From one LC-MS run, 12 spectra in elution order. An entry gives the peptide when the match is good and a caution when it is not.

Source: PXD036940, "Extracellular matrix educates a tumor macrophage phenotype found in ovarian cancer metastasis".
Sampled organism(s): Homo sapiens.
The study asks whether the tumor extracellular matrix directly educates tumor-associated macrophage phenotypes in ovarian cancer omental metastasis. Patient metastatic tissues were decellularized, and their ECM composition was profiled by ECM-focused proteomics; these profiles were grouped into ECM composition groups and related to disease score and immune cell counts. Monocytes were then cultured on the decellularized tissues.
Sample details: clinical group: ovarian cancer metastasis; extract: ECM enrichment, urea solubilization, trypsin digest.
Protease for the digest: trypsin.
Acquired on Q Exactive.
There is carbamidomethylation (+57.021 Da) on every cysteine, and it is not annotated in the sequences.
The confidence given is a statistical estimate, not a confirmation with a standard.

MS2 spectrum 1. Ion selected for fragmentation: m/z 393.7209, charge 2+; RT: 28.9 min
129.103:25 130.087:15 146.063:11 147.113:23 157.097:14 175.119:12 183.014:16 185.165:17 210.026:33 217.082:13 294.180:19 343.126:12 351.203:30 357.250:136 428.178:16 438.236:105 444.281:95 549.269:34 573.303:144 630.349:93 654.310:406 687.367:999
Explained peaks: {"y1 +K": 147.113, "y3 +PL": 357.250, "y4 +S": 444.281, "y6 +GE": 630.349, "y7 +G": 687.367, "b2 +VG": 157.097, "y1-17": 130.087, "a2": 129.103, "internal-ES": 217.082}
Leading candidate: VGGESPLK
Confidence: almost certain, 99%

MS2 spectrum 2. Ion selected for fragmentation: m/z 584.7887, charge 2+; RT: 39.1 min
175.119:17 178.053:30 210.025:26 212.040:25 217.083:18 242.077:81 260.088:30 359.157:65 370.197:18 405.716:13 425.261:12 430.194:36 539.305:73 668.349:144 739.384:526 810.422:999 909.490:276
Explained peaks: {"y1 +R": 175.119, "y3 +HL": 425.261, "y4 +N": 539.305, "y5 +E": 668.349, "y6 +A": 739.384, "y6^2": 370.197, "y7 +A": 810.422, "y7^2": 405.716, "y8 +V": 909.490, "b2 +[+43.0058]-SE": 260.088, "b3 +V": 359.157, "b4 +A": 430.194, "b2-18": 242.077}
Leading candidate: [+43.0058]-SEVAAENHLR
Confidence: highly likely, 85%

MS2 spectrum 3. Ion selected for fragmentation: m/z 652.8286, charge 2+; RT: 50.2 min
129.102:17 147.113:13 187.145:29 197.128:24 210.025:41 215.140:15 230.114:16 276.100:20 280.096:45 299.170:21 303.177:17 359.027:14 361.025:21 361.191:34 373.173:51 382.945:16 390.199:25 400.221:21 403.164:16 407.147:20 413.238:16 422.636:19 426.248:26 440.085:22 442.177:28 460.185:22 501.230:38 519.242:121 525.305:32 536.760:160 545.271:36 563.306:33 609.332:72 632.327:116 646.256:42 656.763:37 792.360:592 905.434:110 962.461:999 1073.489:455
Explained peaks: {"y1 +K": 147.113, "y3 +QN[+0.9840]": 390.199, "y4 +E": 519.242, "y5 +L": 632.327, "y6 +C": 792.360, "y7 +I": 905.434, "y8 +G": 962.461, "b2 +LT": 215.140, "b4 +QG": 400.221, "y1-18": 129.102, "y3-17": 373.173, "y4-18": 501.230, "y9-17": 1073.489, "y9-18^2": 536.760, "b2-18": 197.128, "a2": 187.145, "internal-TQ": 230.114, "internal-QGI": 299.170, "internal-CLE": 403.164}
Leading candidate: LTQGICLEQN[+0.9840]K
Confidence: highly likely, 85%
Lower-ranked matches: LTQGICLEQ[+0.9840]NK (less likely, 15%)

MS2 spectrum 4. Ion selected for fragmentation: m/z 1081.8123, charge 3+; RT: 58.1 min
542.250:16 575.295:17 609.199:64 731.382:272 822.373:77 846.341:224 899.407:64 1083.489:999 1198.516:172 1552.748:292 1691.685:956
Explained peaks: {"y8": 899.407, "y10 +PS": 1083.489, "y10^2": 542.250, "y11 +D": 1198.516, "y15": 1691.685, "y15^2": 846.341, "b6": 575.295, "b8 +GV": 731.382, "b17": 1552.748, "internal-P[+15.9949]GYCD": 609.199}
Leading candidate: GPP[+15.9949]GHLGVP[+15.9949]GPQGPSGQP[+15.9949]GYCDPSSCSAYGVR
Confidence: less likely, 30%

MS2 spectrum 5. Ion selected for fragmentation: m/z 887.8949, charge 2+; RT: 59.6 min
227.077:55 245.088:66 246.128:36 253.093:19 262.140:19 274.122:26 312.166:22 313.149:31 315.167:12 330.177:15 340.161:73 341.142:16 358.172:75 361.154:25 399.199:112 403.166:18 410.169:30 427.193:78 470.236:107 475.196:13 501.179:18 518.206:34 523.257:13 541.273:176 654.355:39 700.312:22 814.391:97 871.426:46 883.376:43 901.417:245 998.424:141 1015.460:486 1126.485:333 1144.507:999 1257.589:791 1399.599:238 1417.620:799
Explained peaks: {"y2 +DK": 262.140, "y3 +H": 399.199, "y4 +A": 470.236, "y5 +A": 541.273, "y6 +I": 654.355, "y7 +C": 814.391, "y8 +S": 901.417, "y9 +N": 1015.460, "y10 +E": 1144.507, "y11 +I": 1257.589, "y12 +C": 1417.620, "b2 +[+43.0058]-NS": 245.088, "b3 +L": 358.172, "b4 +C": 518.206, "y5-18": 523.257, "y10-18": 1126.485, "y12-18": 1399.599, "y12-18^2": 700.312, "b2-18": 227.077, "b3-18": 340.161, "b3-17": 341.142, "b4-17": 501.179, "a3": 330.177, "internal-LC-28": 246.128, "internal-HD": 253.093, "internal-LC": 274.122, "internal-SLC": 361.154, "internal-CIE": 403.166, "internal-NSCI": 475.196}
Leading candidate: [+43.0058]-NSLCIENSCIAAHDK
Confidence: more likely than not, 80%

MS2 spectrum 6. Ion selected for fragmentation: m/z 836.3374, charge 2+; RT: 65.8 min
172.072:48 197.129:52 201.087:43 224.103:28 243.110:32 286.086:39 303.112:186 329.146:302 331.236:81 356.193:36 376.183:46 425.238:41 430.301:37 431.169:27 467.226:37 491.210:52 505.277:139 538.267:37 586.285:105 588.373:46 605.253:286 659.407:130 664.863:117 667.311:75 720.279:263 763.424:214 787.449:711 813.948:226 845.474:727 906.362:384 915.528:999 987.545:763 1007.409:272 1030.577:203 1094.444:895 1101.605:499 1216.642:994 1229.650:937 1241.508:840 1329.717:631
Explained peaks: {"y3 +NDK": 376.183, "y4 +D": 491.210, "y5 +N": 605.253, "y6 +D": 720.279, "y7 +W": 906.362, "y8 +T": 1007.409, "y9 +S": 1094.444, "y10 +F": 1241.508, "b2 +NG": 172.072, "b3 +M": 303.112, "b4 +Q": 431.169, "b3-17": 286.086}
Leading candidate: NGMQFSTWDNDNDK
Confidence: almost certain, 99%

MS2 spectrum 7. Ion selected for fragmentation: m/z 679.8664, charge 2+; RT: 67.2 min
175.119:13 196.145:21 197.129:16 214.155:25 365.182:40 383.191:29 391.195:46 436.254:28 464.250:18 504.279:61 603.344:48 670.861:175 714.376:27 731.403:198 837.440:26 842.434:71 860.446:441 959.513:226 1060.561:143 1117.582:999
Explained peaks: {"y1 +R": 175.119, "y3 +SE": 391.195, "y4 +I": 504.279, "y5 +V": 603.344, "y6 +Q": 731.403, "y7 +Q[+0.9840]": 860.446, "y8 +V": 959.513, "y9 +T": 1060.561, "y10 +G": 1117.582, "y6-17": 714.376, "y7-18": 842.434, "b4-17": 383.191, "b8-18": 837.440, "a2": 214.155, "prec-18^2": 670.861}
Leading candidate: QLGTVQ[+0.9840]QVISER
Confidence: almost certain, 98%

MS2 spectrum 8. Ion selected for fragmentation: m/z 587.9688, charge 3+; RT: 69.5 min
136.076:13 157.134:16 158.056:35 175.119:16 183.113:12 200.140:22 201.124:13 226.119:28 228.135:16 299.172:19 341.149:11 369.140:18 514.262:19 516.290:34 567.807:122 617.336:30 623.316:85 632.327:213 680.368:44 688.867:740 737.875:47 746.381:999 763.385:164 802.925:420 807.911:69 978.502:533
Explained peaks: {"y1 +R": 175.119, "y4 +NLN": 516.290, "y5 +T": 617.336, "y8 +PTY": 978.502, "y9^2 +R": 567.807, "y10^2 +E": 632.327, "y11^2 +I": 688.867, "y12^2 +D": 746.381, "y13^2 +L": 802.925, "b1 +[+43.0058]-N": 158.056, "y10-18^2": 623.316, "y12-17^2": 737.875, "b3-17": 369.140, "internal-NL-28": 200.140, "internal-NL": 228.135, "internal-DIER": 514.262, "immonium Y": 136.076}
Leading candidate: [+43.0058]-NLDIERPTYTNLNR
Confidence: highly likely, 85%

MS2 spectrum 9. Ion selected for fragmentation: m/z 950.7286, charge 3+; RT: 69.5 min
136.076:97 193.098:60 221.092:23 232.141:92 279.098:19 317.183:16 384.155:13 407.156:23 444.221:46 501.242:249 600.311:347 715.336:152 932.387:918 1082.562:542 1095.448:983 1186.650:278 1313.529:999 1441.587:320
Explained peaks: {"y2 +GR": 232.141, "y4 +PD": 444.221, "y5 +G": 501.242, "y6 +V": 600.311, "y7 +D": 715.336, "y9 +GC": 932.387, "y10 +Y": 1095.448, "y12 +SM": 1313.529, "y13 +Q": 1441.587, "b2 +GY": 221.092, "b3 +Y": 384.155, "a2": 193.098, "internal-YN[+0.9840]": 279.098, "internal-YN[+0.9840]Q": 407.156, "immonium Y": 136.076}
Leading candidate: GYYN[+0.9840]QSEAGSHTLQSMYGCDVGPDGR
Confidence: more likely than not, 70%
Lower-ranked matches: GYYNQ[+0.9840]SEAGSHTLQSMYGCDVGPDGR (less likely, 15%)

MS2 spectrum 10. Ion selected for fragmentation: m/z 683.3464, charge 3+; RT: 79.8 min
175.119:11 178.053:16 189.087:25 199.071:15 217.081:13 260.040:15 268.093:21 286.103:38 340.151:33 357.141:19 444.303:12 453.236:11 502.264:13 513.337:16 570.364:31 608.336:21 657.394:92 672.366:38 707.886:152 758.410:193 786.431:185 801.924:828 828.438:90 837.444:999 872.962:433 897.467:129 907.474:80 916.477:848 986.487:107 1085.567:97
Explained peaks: {"y1 +R": 175.119, "y3 +LR": 444.303, "y8^2": 502.264, "y10^2 +LV": 608.336, "y11^2 +Q": 672.366, "y12^2 +A": 707.886, "y13^2 +T": 758.410, "y14^2 +S": 801.924, "y15^2 +A": 837.444, "y16^2 +A": 872.962, "y17^2 +S": 916.477, "b2 +N[+0.9840]T": 217.081, "y8-17": 986.487, "y9-17": 1085.567, "y15-18^2": 828.438, "y17-18^2": 907.474, "b2-18": 199.071, "b3-18": 286.103, "b4-18": 357.141, "a2": 189.087}
Leading candidate: N[+0.9840]TSAASTAQLVEATEELRR
Confidence: highly likely, 90%

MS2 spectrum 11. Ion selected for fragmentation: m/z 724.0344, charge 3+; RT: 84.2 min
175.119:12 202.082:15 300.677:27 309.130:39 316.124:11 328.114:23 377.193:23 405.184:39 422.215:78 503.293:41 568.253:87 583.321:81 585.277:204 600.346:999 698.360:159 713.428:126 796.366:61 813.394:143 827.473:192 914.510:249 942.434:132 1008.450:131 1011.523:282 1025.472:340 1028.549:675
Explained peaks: {"y1 +R": 175.119, "y4 +TNL": 503.293, "y5 +P": 600.346, "y5^2": 300.677, "y6 +I": 713.428, "y7 +N": 827.473, "y8 +S": 914.510, "y9 +N": 1028.549, "b2 +[+43.0058]-HQ": 309.130, "b3 +L": 422.215, "b4 +Y": 585.277, "b5 +I": 698.360, "b6 +D": 813.394, "b7 +E": 942.434, "y5-17": 583.321, "y9-17": 1011.523, "b3-17": 405.184, "b4-17": 568.253, "b6-17": 796.366, "b8-18": 1025.472, "internal-NS": 202.082, "internal-NSN": 316.124}
Leading candidate: [+43.0058]-HQLYIDETVNSNIPTNLR
Confidence: highly likely, 85%

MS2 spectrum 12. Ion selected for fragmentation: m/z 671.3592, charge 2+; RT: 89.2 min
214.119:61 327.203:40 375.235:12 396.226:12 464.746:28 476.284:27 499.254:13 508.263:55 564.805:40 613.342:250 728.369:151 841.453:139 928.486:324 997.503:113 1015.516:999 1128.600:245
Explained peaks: {"y3 +SIR": 375.235, "y4 +T": 476.284, "y5 +H": 613.342, "y6 +D": 728.369, "y7 +L": 841.453, "y8 +S": 928.486, "y8^2": 464.746, "y9 +S": 1015.516, "y9^2": 508.263, "y10 +L": 1128.600, "y10^2": 564.805, "b2 +[+43.0058]-GL": 214.119, "b3 +L": 327.203, "y9-18": 997.503, "y9-18^2": 499.254, "b4-18": 396.226}
Leading candidate: [+43.0058]-GLLSSLDHTSIR
Confidence: highly likely, 85%